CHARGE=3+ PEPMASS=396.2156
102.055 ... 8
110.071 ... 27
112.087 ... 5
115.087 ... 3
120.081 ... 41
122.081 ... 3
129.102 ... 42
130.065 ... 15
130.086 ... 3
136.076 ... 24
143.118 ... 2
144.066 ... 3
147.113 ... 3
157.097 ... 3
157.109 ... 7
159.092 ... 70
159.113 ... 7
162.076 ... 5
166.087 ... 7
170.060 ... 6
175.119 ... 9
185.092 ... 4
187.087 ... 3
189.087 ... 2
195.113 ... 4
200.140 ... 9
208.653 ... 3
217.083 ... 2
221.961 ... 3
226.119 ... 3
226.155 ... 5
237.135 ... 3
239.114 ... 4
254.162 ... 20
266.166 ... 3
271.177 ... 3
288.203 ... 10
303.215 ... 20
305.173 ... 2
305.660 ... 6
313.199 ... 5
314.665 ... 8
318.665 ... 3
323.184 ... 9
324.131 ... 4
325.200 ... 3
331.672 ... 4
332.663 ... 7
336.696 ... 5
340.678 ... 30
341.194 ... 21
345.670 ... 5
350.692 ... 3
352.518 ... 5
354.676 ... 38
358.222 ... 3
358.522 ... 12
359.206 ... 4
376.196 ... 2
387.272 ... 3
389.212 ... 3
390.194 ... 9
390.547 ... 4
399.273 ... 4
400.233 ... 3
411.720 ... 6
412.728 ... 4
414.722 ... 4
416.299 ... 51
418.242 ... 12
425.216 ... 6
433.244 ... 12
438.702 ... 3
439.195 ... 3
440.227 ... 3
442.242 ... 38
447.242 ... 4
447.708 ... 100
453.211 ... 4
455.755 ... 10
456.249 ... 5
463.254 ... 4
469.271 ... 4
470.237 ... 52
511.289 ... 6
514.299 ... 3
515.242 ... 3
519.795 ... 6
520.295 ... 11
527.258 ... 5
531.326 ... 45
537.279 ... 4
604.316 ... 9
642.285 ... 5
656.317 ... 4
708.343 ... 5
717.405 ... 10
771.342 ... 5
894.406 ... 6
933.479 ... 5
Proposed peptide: RPSEWDKRL
Probability: 0.99
Mods: none; Molecular formula: C52H83N17O15; Bonds covered: 6 of 8; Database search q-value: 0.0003; From protein: Protein 4.1 (EPB41, P11171); Protein positions: 700-708; Protein's organism: Homo sapiens; Order taken from the database: R1-P2, R8-L9
Matched peaks:
ion	m/z
imm(W)	159.092
b4	470.237
y3	416.299
y4	531.326
a4	442.242
b3	341.194
b2	254.162
y5	717.405
y2	288.203
y3-17^2	200.140
b3-18	323.184
imm(E)	102.055
y7	933.479
a3	313.199
b6	771.342
imm(R-17)	112.087
y5^2	359.206
b4-17	453.211
y3-17	399.273
y6-18^2	414.722
b5	656.317
y2-17	271.177
y4-17	514.299
y4^2	266.166
y3^2	208.653
b2-17	237.135
y5-17^2	350.692
internal DKR	400.233

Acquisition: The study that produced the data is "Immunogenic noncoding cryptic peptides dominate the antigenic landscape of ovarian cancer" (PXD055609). The biological source of the sample is Homo sapiens. Measurement was carried out with no protease digestion. The measurements used Orbitrap Eclipse as the mass spectrometer and HCD for fragmentation.